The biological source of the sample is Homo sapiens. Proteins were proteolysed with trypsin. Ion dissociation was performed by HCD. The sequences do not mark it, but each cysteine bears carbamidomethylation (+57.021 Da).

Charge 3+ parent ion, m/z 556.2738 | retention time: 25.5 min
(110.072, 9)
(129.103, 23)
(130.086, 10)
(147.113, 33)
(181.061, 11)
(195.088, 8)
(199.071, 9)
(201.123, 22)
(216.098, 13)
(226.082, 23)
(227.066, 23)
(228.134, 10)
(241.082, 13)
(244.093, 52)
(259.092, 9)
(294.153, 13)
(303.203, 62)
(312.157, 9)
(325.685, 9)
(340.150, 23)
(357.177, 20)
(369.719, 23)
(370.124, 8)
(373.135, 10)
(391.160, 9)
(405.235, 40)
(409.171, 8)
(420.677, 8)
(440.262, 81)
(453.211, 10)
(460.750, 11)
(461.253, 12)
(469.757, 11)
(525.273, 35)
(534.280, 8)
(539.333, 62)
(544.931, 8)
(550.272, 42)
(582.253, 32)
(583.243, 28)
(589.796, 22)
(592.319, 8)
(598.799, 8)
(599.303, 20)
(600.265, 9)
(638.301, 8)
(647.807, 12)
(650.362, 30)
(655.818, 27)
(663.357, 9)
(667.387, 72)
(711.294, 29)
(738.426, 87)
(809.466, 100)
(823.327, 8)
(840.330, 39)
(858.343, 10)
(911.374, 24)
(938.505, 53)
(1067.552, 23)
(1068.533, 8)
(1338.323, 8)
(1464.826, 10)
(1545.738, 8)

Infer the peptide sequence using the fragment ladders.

Given a precursor m/z of 556.2738 and a charge of 3+, the neutral mass equals 1665.800 Da.

y series (read from the C-terminus; start 19.018, water plus a proton):
y1 147.113: +128.095 = K
y(n) 303.203: +156.090 = a gap, perhaps R, or G + V
y(n) 440.262: +137.059 = H
y(n) 539.333: +99.071 = V
y(n) 667.387: +128.054 = Q
y(n) 738.426: +71.039 = A
y(n) 809.466: +71.040 = A
y(n) 938.505: +129.039 = E
y(n) 1067.552: +129.047 = E
Delta mass, final y ion to intact peptide (MH+): 599.25 = a stretch of undetermined residues

b series, read from the N-terminus, starting from a proton (1.007):
b2 244.093: +243.086 = a gap, perhaps D + Q, or E + N, or G + W
b3 357.177: +113.084 = L/I
b5 600.265: +243.088 = a gap, perhaps D + Q, or E + N, or G + W
b7 858.343: +258.078 = a gap consistent with E + E

That gives <gap 243.086>L<gap 243.088>EEAAQVH<gap 156.090>K; these steps do not settle the rest. Each L may be isoleucine.

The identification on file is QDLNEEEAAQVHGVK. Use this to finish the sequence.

243.086 = QD (calculated 243.086)
243.088 = NE (calculated 243.086)
156.090 = GV (calculated 156.090)
The whole peptide comes to 1665.796 Da, against 1665.800 measured.

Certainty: high
Peak annotations: immonium H at 110.072, y1-H2O at 129.103, y1-NH3 at 130.086, y1 at 147.113, int(HG) at 195.088, a2 at 216.098, b2-H2O at 226.082, b2-NH3 at 227.066, int(LN) at 228.134, int(EE-H2O) at 241.082, b2 at 244.093, int(EE) at 259.092, y3 at 303.203, y6-NH3++ at 325.685, b3-NH3 at 340.150, b3 at 357.177, y7++ at 369.719, int(NEE) at 373.135, y8++ at 405.235, y4 at 440.262, b4-H2O at 453.211, y9-H2O++ at 460.750, y9-H2O++ isotope at 461.253, y9++ at 469.757, y10-H2O++ at 525.273, y10++ at 534.280, y5 at 539.333, p-H2O+++ at 550.272, b5-H2O at 582.253, b5-NH3 at 583.243, y11-H2O++ at 589.796, y11++ at 598.799, b5 at 600.265, y6-NH3 at 650.362, y12++ at 655.818, y6 at 667.387, b6-H2O at 711.294, y7 at 738.426, y8 at 809.466, b7-H2O at 840.330, b7 at 858.343, b8-H2O at 911.374, y9 at 938.505, y10 at 1067.552